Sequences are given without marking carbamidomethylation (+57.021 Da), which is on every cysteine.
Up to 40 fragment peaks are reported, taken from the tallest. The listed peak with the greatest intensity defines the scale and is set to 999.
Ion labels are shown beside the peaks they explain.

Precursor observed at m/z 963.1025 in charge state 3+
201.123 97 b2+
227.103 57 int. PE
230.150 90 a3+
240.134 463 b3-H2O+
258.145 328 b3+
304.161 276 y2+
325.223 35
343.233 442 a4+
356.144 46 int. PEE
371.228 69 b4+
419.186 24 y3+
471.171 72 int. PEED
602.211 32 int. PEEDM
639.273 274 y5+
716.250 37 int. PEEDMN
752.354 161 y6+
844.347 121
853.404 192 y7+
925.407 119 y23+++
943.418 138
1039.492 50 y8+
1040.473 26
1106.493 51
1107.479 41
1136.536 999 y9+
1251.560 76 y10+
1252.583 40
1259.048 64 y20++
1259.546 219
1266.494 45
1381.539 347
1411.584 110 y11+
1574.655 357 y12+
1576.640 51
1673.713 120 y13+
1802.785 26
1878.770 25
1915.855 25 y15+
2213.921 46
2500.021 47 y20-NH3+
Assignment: ISGIPEEDMNKVYCDPWTIGYDER
Confidence: 99%
Runners-up: none
Mods: only the fixed ones
Monoisotopic mass: 2886.2840 Da
Backbone bonds with an ion: 16 of 23
Protein: Amine oxidase (SMACR_00731, A0A8S9A3S4)
Residues: 126-149
Organism: Sordaria macrospora

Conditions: The material is from Sordaria macrospora. Experimental condition: strain: R19027 (wild type); genotype: wild type; genome: PRJNA391581; material: mycelium; time: 7 days; medium: BMM liquid medium; method: trypsin digestion, pH 8. Proteins were subjected to digestion with trypsin.